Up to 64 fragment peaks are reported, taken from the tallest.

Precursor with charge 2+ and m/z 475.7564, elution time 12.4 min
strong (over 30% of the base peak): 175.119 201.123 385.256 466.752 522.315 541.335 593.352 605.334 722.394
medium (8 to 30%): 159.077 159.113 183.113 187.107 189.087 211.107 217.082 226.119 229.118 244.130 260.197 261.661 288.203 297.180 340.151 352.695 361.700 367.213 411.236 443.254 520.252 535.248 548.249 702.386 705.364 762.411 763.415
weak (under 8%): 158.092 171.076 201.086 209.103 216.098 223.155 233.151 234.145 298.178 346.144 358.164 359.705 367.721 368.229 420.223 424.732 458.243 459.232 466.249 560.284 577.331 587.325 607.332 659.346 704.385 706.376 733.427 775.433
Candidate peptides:
#1 EVEAHPIR | very high
Formula: C41H67N13O13; Mass error: +0.1 ppm; Matched intensity: 56%; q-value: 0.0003; Measured neutral mass: 949.498 Da; Residues whose order the peaks leave open: none
Matched peaks: [(385.256, "y(3)"), (722.394, "y(6)"), (201.123, "a(2)"), (175.119, "y(1)"), (522.315, "y(4)"), (466.752, "parent-H2O(2+)"), (593.352, "y(5)"), (229.118, "b(2)"), (211.107, "b(2)-H2O"), (261.661, "y(4)(2+)"), (340.151, "b(3)-H2O"), (352.695, "y(6)-H2O(2+)"), (548.249, "b(5)-H2O"), (361.700, "y(6)(2+)"), (288.203, "y(2)"), (705.364, "y(6)-NH3"), (411.236, "y(7)(2+)"), (297.180, "y(5)(2+)"), (704.385, "y(6)-H2O"), (158.092, "y(1)-NH3"), (368.229, "y(3)-NH3"), (209.103, "int(AH)"), (358.164, "b(3)"), (201.086, "int(EA)")]

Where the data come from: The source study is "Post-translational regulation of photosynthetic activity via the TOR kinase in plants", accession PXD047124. This one is from Nicotiana benthamiana. Agroinfiltrated leaves; biotin-labelled proteins enriched on streptavidin beads, or GFP-fusions immunoprecipitated with anti-GFP nanobody beads; on-bead or S-trap trypsin digestion; C18 nanoLC, Q Exactive Plus positive mode, top-10 DDA. Digestion: trypsin. Tandem mass spectra were obtained by HCD.